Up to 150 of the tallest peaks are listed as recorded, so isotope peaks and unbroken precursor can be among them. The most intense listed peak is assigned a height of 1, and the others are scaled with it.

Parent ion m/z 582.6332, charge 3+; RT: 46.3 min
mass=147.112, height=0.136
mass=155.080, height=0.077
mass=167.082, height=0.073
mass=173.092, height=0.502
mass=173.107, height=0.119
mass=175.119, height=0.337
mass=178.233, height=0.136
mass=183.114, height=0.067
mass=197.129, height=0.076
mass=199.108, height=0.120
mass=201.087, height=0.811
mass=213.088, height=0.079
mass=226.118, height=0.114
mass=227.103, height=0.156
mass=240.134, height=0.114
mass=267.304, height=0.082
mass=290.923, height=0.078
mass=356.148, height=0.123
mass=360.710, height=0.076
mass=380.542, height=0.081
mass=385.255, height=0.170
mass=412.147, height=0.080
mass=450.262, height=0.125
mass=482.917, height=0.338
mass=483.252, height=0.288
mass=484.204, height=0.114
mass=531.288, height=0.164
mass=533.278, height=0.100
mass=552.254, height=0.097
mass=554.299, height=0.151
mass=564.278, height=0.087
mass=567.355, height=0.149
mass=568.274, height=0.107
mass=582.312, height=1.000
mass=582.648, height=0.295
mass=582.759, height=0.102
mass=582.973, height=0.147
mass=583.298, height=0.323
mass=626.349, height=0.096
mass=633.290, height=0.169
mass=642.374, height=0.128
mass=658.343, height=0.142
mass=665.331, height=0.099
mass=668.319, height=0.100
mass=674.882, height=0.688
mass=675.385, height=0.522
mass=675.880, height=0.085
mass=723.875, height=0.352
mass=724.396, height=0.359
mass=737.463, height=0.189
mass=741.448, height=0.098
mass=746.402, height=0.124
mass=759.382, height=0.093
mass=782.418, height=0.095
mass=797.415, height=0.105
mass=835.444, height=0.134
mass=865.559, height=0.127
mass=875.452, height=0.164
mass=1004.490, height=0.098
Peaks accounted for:
201.087,b2
674.882,y12-98(2+)
675.385,y12-98(2+) M+1
173.092,a2
723.875,y12(2+)
482.917,y12(3+)
175.119,y1
483.252,y12(3+) M+1
737.463,y7-98
385.255,y3
227.103,internal PE
567.355,y5-98
835.444,y7
865.559,y8-98
746.402,y6-18
199.108,internal PE-28
484.204,internal PEEQ
665.331,y5
552.254,y4
626.349,y11-98(2+)
197.129,internal VP
Proposed peptides: {"AEVPEEQKAVLS(+79.97)PIR": "99%"}
PTMs: phosphorylation on S12; Elemental formula: C73H125N20O27P; Calculated mass: 1744.8761 Da; Mass error: +1.0 ppm; Bond coverage: 7 of 14; Taxon: Mus musculus

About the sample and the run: Sample source (organism): Mus musculus. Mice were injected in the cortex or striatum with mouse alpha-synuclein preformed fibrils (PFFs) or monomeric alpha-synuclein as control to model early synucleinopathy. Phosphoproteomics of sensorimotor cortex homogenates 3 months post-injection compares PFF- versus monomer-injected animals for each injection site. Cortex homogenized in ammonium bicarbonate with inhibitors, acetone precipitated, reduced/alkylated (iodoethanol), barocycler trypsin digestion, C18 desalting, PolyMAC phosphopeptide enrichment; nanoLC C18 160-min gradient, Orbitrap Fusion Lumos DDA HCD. Conditions of this sample: strain: C57; material: sensorimotor cortex homogenate; treatment: alpha-synuclein preformed fibrils; time: 3 months post-injection; extract: phosphopeptide enrichment (PolyMAC). Proteolysis was carried out with trypsin. The fragmentation method was HCD, and the measurements were made on Orbitrap Fusion Lumos.